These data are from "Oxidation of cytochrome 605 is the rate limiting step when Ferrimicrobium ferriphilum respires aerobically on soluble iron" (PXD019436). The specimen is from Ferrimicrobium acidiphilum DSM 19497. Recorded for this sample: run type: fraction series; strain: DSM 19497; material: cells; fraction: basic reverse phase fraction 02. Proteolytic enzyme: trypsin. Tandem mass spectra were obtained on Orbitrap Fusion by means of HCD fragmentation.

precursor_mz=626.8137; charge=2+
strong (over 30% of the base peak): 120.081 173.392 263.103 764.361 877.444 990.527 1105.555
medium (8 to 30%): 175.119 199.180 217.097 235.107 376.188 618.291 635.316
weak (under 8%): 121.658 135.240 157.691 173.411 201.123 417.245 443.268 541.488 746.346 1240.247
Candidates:
  FDLLEW(+31.99)LER | 90%
Modifications: dioxidation on W6 | Formula: C58H85N13O18 | Mass error: -0.6 ppm | Share of listed intensity explained: 78% | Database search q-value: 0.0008 | Protein match: Vegetative protein 296 (sufC1, A0A0D8FYZ6) | Precursor neutral mass: 1251.613 Da
Explained peaks:
120.081 → immonium F
175.119 → y1
235.107 → a2
263.103 → b2
376.188 → b3
417.245 → y3
635.316 → y4
746.346 → y5-H2O
764.361 → y5
877.444 → y6
990.527 → y7
1105.555 → y8